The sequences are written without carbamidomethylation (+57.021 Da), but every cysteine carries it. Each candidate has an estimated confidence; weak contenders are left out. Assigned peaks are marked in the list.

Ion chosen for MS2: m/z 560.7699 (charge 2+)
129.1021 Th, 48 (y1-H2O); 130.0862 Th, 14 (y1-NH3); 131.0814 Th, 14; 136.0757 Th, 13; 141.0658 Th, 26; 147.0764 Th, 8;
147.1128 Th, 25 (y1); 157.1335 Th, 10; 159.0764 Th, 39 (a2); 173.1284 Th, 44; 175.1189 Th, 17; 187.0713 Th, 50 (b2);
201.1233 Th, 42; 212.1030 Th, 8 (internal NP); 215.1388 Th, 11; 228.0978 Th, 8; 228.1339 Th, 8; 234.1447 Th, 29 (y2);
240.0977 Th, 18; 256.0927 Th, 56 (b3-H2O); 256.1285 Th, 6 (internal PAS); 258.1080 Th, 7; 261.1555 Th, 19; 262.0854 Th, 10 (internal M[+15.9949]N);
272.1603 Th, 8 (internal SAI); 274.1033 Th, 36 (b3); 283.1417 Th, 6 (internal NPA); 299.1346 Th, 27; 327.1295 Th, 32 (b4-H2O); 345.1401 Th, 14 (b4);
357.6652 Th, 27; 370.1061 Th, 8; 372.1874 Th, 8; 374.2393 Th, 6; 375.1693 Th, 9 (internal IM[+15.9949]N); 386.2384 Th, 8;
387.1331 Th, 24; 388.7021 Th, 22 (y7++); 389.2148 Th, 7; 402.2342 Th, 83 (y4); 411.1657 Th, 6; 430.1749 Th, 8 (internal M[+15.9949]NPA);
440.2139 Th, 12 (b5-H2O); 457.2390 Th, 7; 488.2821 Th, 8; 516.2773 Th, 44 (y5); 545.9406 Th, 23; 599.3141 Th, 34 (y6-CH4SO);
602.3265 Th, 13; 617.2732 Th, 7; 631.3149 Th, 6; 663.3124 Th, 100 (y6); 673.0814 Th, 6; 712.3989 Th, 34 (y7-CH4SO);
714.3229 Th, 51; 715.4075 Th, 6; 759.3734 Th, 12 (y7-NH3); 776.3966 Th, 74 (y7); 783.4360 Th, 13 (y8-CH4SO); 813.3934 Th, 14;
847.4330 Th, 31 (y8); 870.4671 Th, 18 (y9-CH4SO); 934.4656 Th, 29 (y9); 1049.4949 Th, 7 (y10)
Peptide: ADSAIM[+15.9949]NPASK
Estimated probability: 0.99
Theoretical neutral mass: 1119.5230 Da | Taxon: Homo sapiens | Order not shown by the fragments: P8-A9

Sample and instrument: Derived from Homo sapiens. Sample details: clinical group: histologically normal; time: fetal; material: gut; extract: basic reversed-phase peptide fractionation; method: basic reversed-phase fractionation, LTQ Orbitrap Elite; fraction: 20. MS2 fragmentation method: HCD.